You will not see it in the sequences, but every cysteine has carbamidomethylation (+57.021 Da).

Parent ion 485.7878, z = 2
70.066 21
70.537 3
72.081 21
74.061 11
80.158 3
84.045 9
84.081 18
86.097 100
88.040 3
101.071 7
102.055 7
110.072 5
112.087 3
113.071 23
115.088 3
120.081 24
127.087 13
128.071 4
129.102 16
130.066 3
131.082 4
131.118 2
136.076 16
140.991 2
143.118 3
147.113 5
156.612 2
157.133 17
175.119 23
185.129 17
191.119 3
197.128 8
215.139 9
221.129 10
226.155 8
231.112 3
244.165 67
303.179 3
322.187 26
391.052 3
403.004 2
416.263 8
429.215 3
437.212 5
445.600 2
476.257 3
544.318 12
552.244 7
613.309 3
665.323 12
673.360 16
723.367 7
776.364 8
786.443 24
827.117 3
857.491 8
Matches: {"LALEQIQR": 0.40, "LALEQLQR": 0.40, "LALEQAGLR": 0.20}
Precursor neutral mass: 969.561 Da
Annotated peaks for the first candidate: 84.05 Imm-E-H2O, 86.10 Imm-L/I, 101.07 Imm-Q, 102.06 Imm-E, 112.09 Imm-R-NH3, 157.13 a2, 175.12 y1, 185.13 b2, 303.18 y2, 416.26 y3, 544.32 y4, 673.36 y5, 786.44 y6, 857.49 y7

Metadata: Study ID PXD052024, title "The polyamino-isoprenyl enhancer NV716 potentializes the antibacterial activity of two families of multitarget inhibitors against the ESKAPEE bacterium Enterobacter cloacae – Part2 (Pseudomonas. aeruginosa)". The sample under study is from Pseudomonas aeruginosa BWHPSA046. The sample: strain: PAO1; material: total cell lysate; extract: streptavidin enrichment of desthiobiotin-clicked proteins. Protein digestion was performed with trypsin. Which instrument? Q Exactive Plus. Fragment m/z values are singly charged equivalents where a charge could be assigned, and as recorded otherwise.